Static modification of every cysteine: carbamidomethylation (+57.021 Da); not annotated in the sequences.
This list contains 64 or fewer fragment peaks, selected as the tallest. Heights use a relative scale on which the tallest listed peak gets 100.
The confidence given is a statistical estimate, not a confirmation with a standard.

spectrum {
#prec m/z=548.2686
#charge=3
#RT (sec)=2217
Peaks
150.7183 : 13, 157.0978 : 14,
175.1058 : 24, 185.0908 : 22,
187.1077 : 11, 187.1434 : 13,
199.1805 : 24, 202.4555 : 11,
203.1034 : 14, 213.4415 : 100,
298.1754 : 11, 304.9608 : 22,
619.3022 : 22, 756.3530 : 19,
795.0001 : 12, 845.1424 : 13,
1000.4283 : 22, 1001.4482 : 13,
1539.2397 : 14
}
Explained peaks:
619.3022  y5
756.3530  y6 +H
1000.4283  y8 +DE
203.1034  b2 +TT
185.0908  b2-H2O
298.1754  b3-H2O
175.1058  a2
Call: TTLIDVDEHTDVER
Estimated probability: 90%
Not ruled out: none in contention
Modified residues: none
Share of listed intensity explained: 34%
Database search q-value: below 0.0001
Species: Mycobacterium tuberculosis
Precursor neutral mass: 1641.784 Da
Residues the ladder does not order: L3-V6, D7-E8, T10-R14

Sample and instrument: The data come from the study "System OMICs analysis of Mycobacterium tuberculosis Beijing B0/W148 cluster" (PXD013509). The sample was sourced from Mycobacterium tuberculosis. Sample details: material: cells; medium: Middlebrook 7H9 with OADC; extract: whole-cell lysate, in-gel trypsin digest. The peptides result from digestion with trypsin. The mass spectrometer was Q Exactive.